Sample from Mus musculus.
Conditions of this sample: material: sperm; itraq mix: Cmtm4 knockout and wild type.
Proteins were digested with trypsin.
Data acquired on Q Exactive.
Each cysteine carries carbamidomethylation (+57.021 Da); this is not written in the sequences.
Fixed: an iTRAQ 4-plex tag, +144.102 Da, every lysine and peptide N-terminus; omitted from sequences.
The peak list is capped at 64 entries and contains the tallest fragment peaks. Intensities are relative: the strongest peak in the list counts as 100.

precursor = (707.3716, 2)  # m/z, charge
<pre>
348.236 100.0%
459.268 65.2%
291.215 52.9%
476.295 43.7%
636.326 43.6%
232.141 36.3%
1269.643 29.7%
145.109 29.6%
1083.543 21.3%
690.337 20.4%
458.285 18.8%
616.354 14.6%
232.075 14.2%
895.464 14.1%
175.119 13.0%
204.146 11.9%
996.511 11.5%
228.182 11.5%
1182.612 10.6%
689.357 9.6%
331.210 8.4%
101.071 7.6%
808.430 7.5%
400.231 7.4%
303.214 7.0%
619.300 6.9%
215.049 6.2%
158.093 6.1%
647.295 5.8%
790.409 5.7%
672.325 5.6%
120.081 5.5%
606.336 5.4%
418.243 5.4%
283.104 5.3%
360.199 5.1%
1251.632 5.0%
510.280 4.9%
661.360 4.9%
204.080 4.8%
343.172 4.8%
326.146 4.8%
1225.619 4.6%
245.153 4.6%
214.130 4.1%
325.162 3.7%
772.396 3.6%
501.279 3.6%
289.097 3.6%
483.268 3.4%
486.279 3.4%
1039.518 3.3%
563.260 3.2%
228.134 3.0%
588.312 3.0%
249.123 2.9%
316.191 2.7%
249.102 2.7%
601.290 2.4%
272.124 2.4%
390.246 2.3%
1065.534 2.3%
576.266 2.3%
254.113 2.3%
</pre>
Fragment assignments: y1 (175.119), y3 (360.199), y4 (459.268), y5 (606.336), y8 (895.464), y9 (996.511), y10 (1083.543), b1 (232.141), b2 (331.210), b3 (418.243), b10 (1182.612), y1-NH3 (158.093), y2-H2O (214.130), y3-NH3 (343.172), y10-H2O (1065.534), b3-H2O (400.231), b4-H2O (501.279), b5-H2O (588.312), b6-H2O (689.357), b7-H2O (790.409), a1 (204.146), a2 (303.214), a3 (390.246), imm Q (101.071), imm F (120.081), intact tag (145.109)
Top candidate: SVSTSTTFVQGR
Chance of being right: 0.90
Not ruled out: none close
PTMs: only the fixed ones
Theoretical neutral mass: 1412.7381 Da
Error: -6.7 ppm
Matched intensity: 40%
Cleavages seen: 9 of 11
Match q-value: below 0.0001
Protein: DnaJ homolog subfamily B member 2 (Dnajb2, Q9QYI5)
Position in protein: 166-177
Species: Mus musculus
Order taken from the database: S5-T7